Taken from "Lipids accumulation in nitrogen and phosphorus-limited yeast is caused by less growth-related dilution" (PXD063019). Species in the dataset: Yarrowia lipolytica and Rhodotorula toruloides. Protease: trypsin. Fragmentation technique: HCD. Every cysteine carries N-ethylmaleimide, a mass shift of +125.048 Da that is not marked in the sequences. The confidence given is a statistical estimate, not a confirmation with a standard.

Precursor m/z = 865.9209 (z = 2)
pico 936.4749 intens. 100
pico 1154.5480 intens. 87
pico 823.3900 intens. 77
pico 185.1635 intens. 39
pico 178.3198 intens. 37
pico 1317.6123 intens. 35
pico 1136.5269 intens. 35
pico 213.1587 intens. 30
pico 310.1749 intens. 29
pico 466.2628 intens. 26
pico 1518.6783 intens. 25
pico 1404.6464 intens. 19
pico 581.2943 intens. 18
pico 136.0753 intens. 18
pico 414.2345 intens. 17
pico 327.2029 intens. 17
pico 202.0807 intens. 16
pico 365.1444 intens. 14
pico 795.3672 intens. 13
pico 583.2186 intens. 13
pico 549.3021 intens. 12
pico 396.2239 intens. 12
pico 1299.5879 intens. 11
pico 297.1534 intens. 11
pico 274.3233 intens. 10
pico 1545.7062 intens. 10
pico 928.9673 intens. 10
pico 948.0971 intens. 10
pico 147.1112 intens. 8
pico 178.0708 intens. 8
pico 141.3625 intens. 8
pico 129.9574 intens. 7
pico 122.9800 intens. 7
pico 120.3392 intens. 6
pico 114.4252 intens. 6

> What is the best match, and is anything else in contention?
* VLNSYW[Dioxidation]INQDGVYK	0.90

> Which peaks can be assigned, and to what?
147.1112 y1, 310.1749 y2, 466.2628 y4, 581.2943 y5, 823.3900 y7, 936.4749 y8, 1154.5480 y9, 1317.6123 y10, 1404.6464 y11, 1518.6783 y12, 213.1587 b2, 327.2029 b3, 414.2345 b4, 795.3672 b6, 1136.5269 y9-H2O, 1299.5879 y10-H2O, 396.2239 b4-H2O, 185.1635 a2, 202.0807 internal NS, 365.1444 internal NSY, 136.0753 imm. Y

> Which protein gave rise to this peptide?
Ribosomal protein L15 (Rt10032_c01g0088, A0A511K6U7, Rhodotorula toruloides), residues 115 to 128 (other genes whose proteins hold it: 2).

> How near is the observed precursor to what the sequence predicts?
Compared with the calculated m/z (865.9229), the error amounts to -2.3 ppm.

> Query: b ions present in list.
b2, b3, b4 and b6.